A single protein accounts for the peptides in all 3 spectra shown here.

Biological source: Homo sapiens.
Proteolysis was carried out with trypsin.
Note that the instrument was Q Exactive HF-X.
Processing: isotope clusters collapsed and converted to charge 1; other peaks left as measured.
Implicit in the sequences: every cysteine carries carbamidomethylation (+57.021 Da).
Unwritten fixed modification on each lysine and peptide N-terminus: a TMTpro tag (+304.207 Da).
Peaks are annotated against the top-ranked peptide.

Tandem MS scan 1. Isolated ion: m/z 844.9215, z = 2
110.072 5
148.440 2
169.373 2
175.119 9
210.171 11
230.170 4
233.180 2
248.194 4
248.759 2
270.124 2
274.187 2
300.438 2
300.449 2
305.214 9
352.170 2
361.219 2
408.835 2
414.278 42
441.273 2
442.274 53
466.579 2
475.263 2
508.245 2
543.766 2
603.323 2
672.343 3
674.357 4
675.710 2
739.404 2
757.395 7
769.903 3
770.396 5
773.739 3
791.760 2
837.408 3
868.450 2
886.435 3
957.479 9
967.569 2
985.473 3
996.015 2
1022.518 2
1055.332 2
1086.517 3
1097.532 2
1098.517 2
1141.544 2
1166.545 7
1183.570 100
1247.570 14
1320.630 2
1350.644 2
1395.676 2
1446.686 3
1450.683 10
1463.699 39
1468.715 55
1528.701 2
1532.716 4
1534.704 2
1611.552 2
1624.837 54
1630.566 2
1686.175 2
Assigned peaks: 175.119: y1 +R | 274.187: y2 +V | 361.219: y3 +S | 475.263: y4 +N | 603.323: y5 +Q | 674.357: y6 +A | 1247.570: y11 | 442.274: b1 +H | 739.404: b4 +PEA | 868.450: b5 +E | 508.245: b6^2 +M(ox) | 1086.517: b7 +A | 543.766: b7^2 | 757.395: y7-CH4SO | 886.435: y8-CH4SO | 957.479: y9-CH4SO | 1183.570: y11-CH4SO | 1022.518: b7-CH4SO | 414.278: a1 | 110.072: H immonium | 305.214: whole tag
Hits:
#1 HPEAEM(ox)AQNSVR, near certain

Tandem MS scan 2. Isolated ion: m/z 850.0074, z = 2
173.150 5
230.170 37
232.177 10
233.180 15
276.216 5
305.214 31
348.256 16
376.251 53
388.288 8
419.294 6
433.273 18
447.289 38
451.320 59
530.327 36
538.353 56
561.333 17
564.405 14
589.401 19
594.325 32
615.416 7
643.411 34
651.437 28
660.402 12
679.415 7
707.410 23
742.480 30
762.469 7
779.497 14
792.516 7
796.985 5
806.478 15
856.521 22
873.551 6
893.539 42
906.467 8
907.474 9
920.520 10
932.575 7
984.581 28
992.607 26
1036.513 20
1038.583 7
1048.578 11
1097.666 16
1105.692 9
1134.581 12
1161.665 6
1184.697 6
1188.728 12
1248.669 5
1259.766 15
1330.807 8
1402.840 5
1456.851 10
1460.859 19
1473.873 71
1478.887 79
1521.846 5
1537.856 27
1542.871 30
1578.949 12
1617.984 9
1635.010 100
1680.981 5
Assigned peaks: 451.320: y1 +K | 538.353: y2 +S | 651.437: y3 +L | 779.497: y4 +Q | 893.539: y5 +N | 992.607: y6 +V | 1105.692: y7 +I | 376.251: b1 +A | 447.289: b2 +A | 594.325: b3 +M(ox) | 707.410: b4 +I | 806.478: b5 +V | 920.520: b6 +N | 1048.578: b7 +Q | 1161.665: b8 +L | 762.469: y4-NH3 | 1188.728: y8-CH4SO | 1259.766: y9-CH4SO | 530.327: b3-CH4SO | 643.411: b4-CH4SO | 742.480: b5-CH4SO | 856.521: b6-CH4SO | 984.581: b7-CH4SO | 1097.666: b8-CH4SO | 1184.697: b9-CH4SO | 348.256: a1 | 419.294: a2 | 679.415: a4 | 305.214: whole tag
Hits:
#1 AAM(ox)IVNQLSK, near certain

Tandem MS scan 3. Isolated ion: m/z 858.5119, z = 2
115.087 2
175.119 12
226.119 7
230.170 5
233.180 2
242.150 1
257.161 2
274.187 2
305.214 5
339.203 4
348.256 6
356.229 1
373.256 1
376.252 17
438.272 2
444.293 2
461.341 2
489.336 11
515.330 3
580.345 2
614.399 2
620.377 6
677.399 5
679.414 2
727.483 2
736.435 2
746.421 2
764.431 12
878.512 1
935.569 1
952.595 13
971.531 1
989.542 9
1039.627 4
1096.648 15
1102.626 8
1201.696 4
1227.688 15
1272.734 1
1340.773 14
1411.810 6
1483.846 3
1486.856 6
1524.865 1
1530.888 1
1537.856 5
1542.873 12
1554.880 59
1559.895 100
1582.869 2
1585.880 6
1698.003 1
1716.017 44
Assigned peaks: 175.119: y1 +R | 274.187: y2 +V | 373.256: y3 +V | 444.293: y4 +A | 515.330: y5 +A | 614.399: y6 +V | 727.483: y7 +L | 952.595: y9 +PQ | 1039.627: y10 +S | 1096.648: y11 +G | 1227.688: y12 +M | 1340.773: y13 +L | 376.252: b1 +A | 489.336: b2 +L | 620.377: b3 +M | 677.399: b4 +G | 764.431: b5 +S | 989.542: b7 +PQ | 1102.626: b8 +L | 1201.696: b9 +V | 1272.734: b10 +A | 257.161: y2-NH3 | 356.229: y3-NH3 | 935.569: y9-NH3 | 746.421: b5-H2O | 971.531: b7-H2O | 348.256: a1 | 461.341: a2 | 736.435: a5 | 1716.017: p | 242.150: VAA internal | 339.203: PQL internal | 438.272: PQLV internal | 580.345: PQLVAA internal | 305.214: whole tag
Hits:
#1 ALMGSPQLVAAVVR, near certain

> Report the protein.
Junction plakoglobin (JUP, P14923).

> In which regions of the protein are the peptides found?
AAMIVNQLSK (162-171), ALMGSPQLVAAVVR (178-191), HPEAEMAQNSVR (466-477).

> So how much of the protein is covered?
They cover 36 of 745 residues (5%).